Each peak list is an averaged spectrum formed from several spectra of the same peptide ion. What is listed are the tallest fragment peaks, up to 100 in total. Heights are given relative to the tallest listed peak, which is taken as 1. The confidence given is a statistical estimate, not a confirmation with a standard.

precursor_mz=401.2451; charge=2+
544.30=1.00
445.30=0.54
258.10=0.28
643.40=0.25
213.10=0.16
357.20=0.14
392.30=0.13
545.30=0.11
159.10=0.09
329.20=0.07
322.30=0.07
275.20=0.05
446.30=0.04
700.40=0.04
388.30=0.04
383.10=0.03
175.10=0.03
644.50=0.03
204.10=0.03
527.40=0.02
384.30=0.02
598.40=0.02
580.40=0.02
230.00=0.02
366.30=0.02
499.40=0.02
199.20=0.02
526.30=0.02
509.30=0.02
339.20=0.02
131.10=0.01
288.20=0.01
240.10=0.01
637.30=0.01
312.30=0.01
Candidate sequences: {"TGVVGLAGK": 0.99}
Modifications: none | Monoisotopic mass: 800.4756 Da | Cleavages seen: 7 of 8 | Order taken from the database: G8-K9
Fragment ions: 131.10: a2+; 159.10: b2+; 204.10: y2+; 258.10: b3+; 275.20: y3+; 322.30: y7++; 329.20: a4+; 339.20: b4-H2O+; 357.20: b4+; 388.30: y4+; 392.30: precursor-H2O++; 445.30: y5+; 446.30: y5+ M+1; 509.30: b6-H2O+; 544.30: y6+; 545.30: y6+ M+1; 580.40: b7-H2O+; 598.40: b7+; 643.40: y7+; 644.50: y7+ M+1; 700.40: y8+

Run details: Organism(s): Schizosaccharomyces pombe. Fragmentation | CID. Low-resolution MS/MS; allow 0.5 m/z on fragment masses.